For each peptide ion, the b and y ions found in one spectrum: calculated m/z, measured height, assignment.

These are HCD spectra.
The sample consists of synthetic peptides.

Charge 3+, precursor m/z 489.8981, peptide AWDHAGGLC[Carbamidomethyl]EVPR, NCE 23
136.5895 3 y2++
175.1190 6 y1
186.1237 4 y3++
258.1237 9 b2
272.1717 44 y2
330.6603 61 y5++
348.1484 2 b7++
371.2401 40 y3
387.2024 7 y6++
404.6905 9 b8++
500.2827 100 y4
510.2096 3 b4
548.2719 6 y10++
549.2271 11 b10++
581.2466 3 b5
605.7853 44 y11++
638.2681 3 b6
660.3134 71 y5
695.2896 33 b7
698.8250 20 y12++
808.3737 57 b8
887.4404 5 y8
958.4775 4 y9
968.4043 5 b9
1097.4469 9 b10

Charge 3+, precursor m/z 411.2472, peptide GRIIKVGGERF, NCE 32
166.0863 16 y1
214.1299 10 b2
226.1186 1 y3++
283.1401 1 y5++
284.7001 1 b5++
322.1874 4 y2
327.2139 13 b3
332.6743 1 y6++
334.2343 19 b6++
362.7451 1 b7++
396.7218 1 y7++
440.2980 28 b4
451.2299 1 y3
508.2514 10 y4
565.2729 100 y5
568.3929 51 b5
664.3413 28 y6
792.4363 3 y7

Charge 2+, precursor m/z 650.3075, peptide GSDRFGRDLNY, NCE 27
145.0608 2 b2
182.0812 33 y1
296.1241 10 y2
388.6935 8 b7++
416.1888 9 b4
446.2070 100 b8++
502.7491 8 b9++
520.7672 78 y8++
559.7705 31 b10++
563.2573 3 b5
578.2807 3 y9++
737.3577 8 y6
884.4261 14 y7
891.4067 3 b8

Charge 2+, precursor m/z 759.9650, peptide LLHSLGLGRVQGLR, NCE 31
175.1190 100 y1
227.1754 6 b2
288.2030 4 y2
345.2245 11 y3
364.2343 53 b3
451.2664 21 b4
473.2831 8 y4
534.8354 9 y10++
564.3504 18 b5
572.3515 12 y5
578.3515 10 y11++
587.8564 6 b11++
616.3671 7 b12++
621.3719 22 b6
646.8809 58 y12++
672.9092 9 b13++
703.4230 21 y13++
734.4559 17 b7
785.4741 5 y7
947.5785 6 b9
955.5796 8 y9
1046.6470 5 b10
1155.6957 9 y11
1174.7054 5 b11
1231.7269 5 b12
1344.8110 38 b13

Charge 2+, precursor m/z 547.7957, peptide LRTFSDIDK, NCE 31
147.1128 31 y1
262.1397 36 y2
270.1924 3 b2
360.6874 1 b6++
375.2238 22 y3
490.2508 1 y4
518.3085 2 b4
605.3406 3 b5
720.3675 100 b6
724.3512 2 y6
825.3989 7 y7
833.4516 25 b7
948.4785 56 b8

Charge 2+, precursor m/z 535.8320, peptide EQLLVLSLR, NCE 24
175.1190 3 y1
258.1085 29 b2
288.2030 5 y2
294.1974 1 y5++
350.7394 1 y6++
371.1925 17 b3
375.2350 34 y3
407.2815 5 y7++
471.3108 2 y8++
484.2766 5 b4
488.3191 95 y4
583.3450 4 b5
587.3875 100 y5
696.4291 1 b6
700.4716 62 y6
813.5557 58 y7

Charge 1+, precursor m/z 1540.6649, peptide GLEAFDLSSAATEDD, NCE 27
171.1128 20 b2
300.1554 19 b3
371.1925 27 b4
479.1620 19 y4
518.2609 42 b5
633.2878 65 b6
708.2682 23 y7
746.3719 100 b7
795.3003 29 y8
833.4039 57 b8
920.4360 28 b9
991.4731 46 b10
1062.5103 42 b11
1163.5579 35 b12